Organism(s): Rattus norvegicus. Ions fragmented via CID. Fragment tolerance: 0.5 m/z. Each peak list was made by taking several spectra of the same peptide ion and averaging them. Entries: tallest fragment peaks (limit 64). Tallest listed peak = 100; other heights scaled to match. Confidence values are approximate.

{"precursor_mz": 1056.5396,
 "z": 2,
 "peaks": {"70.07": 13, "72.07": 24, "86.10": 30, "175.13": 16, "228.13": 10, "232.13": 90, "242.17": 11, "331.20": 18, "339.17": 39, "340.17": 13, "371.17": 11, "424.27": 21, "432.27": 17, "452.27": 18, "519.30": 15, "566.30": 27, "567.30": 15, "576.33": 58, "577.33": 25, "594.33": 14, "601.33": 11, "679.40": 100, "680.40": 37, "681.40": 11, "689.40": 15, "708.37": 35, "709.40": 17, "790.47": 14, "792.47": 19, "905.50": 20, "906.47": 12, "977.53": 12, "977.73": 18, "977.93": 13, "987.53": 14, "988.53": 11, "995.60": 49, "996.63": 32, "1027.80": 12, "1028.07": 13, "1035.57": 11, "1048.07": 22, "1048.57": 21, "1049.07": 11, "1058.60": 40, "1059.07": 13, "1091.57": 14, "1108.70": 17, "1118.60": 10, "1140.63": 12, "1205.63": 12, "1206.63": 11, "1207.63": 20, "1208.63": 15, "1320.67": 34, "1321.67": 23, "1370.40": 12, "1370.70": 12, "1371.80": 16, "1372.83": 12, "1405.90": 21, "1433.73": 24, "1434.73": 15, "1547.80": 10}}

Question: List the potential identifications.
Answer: Q(pyro)LNLNLLDNWDTLGSTVGR (confidence 99%)

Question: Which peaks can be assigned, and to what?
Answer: 72.07: V immonium, 86.10: L/I immonium, 175.13: y(1), 232.13: y(2), 331.20: y(3), 339.17: b(3), 424.27: a(4), 432.27: y(4), 452.27: b(4), 519.30: y(5), 566.30: b(5), 576.33: y(6), 577.33: y(6) iso1, 679.40: b(6), 680.40: b(6) iso1, 689.40: y(7), 708.37: y(13)-H2O²⁺, 790.47: y(8), 792.47: b(7), 905.50: y(9), 906.47: y(9) iso1, 1091.57: y(10), 1205.63: y(11), 1206.63: y(11) iso1, 1207.63: b(10), 1208.63: b(10) iso1, 1320.67: y(12), 1321.67: y(12) iso1, 1433.73: y(13), 1434.73: y(13) iso1

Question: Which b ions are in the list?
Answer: b3, b4, b5, b6, b7 and b10.

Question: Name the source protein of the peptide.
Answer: Apolipoprotein A-I (Apoa1, P04639), residues 64 to 82.

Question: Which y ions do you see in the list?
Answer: y1, y2, y3, y4, y5, y6, y7, y8, y9, y10, y11, y12 and y13.

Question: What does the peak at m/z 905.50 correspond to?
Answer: The signal at m/z 905.50 is annotated y(9): the last 9 residues (DTLGSTVGR), charge 1+.